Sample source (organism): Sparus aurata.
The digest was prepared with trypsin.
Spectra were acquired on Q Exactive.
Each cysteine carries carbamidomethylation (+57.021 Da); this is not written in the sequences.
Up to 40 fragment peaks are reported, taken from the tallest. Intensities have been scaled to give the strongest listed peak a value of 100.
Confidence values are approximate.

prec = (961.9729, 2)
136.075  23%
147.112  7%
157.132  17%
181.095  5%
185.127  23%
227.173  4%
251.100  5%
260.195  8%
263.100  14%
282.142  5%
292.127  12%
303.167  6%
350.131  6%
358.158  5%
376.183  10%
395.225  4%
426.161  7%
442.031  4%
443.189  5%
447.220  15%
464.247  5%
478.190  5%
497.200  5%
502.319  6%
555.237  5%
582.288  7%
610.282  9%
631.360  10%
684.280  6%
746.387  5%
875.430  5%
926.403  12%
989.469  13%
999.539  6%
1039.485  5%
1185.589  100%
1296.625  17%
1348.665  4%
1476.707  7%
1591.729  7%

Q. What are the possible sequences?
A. ALFDYQPVNEDELELK (very strong)

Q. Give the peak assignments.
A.
  136.08 imm. Y
  147.11 y1
  157.13 a2
  185.13 b2
  260.20 y2
  263.10 internal FD
  292.13 internal YQ
  358.16 internal DEL
  376.18 internal LFD
  426.16 internal FDY
  447.22 b4
  502.32 y4
  555.24 internal PVNED
  582.29 a5
  610.28 b5
  631.36 y5
  684.28 internal PVNEDE
  746.39 y6
  875.43 y7
  989.47 y8
  1185.59 y10
  1296.63 y11-NH3
  1476.71 y12
  1591.73 y13

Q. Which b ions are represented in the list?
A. b2, b4 and b5.